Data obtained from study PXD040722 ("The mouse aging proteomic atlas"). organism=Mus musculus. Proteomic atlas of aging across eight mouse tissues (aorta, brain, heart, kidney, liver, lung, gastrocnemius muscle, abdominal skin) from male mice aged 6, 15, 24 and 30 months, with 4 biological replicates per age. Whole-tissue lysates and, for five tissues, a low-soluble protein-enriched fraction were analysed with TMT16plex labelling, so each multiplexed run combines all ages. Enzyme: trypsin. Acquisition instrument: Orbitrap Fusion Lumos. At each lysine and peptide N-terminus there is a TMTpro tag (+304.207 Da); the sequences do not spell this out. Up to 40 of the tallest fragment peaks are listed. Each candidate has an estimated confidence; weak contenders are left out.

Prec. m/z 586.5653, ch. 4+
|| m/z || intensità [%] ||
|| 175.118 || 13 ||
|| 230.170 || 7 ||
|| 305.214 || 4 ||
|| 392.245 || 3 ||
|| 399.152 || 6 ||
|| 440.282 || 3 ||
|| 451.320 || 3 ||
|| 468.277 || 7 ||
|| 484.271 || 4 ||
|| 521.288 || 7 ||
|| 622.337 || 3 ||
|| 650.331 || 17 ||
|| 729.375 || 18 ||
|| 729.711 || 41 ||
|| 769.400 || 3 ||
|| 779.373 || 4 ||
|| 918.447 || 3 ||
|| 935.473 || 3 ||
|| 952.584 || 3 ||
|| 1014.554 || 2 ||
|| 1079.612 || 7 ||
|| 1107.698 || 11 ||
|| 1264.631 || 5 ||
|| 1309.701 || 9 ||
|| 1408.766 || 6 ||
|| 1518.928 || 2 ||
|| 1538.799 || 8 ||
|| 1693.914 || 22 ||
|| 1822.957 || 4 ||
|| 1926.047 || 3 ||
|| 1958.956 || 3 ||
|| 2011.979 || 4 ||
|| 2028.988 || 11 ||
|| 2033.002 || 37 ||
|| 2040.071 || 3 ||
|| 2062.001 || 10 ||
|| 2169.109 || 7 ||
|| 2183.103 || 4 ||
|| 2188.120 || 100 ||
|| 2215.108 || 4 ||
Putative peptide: SEEERVTETQKNER (prob. 99%)
PTMs: only the fixed ones
Molecular formula: C84[13C]14H165N25[15N]4O36
Calculated mass: 2342.2323 Da
Matched intensity: 30%
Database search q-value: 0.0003
Source protein: Radixin (Rdx, P26043)
Measured neutral mass: 2342.232 Da
Order not fixed by the main ion series: T7-E8, T9-K11
Identified fragments:
m/z 175.118: y1
m/z 1079.612: y6
m/z 1309.701: y8
m/z 1408.766: y9
m/z 1693.914: y11
m/z 1822.957: y12
m/z 392.245: b1
m/z 521.288: b2
m/z 650.331: b3
m/z 779.373: b4
m/z 935.473: b5
m/z 1264.631: b8
m/z 1926.047: b11
m/z 2040.071: b12
m/z 2169.109: b13
m/z 918.447: b5-NH3
m/z 622.337: a3
m/z 305.214: cleaved tag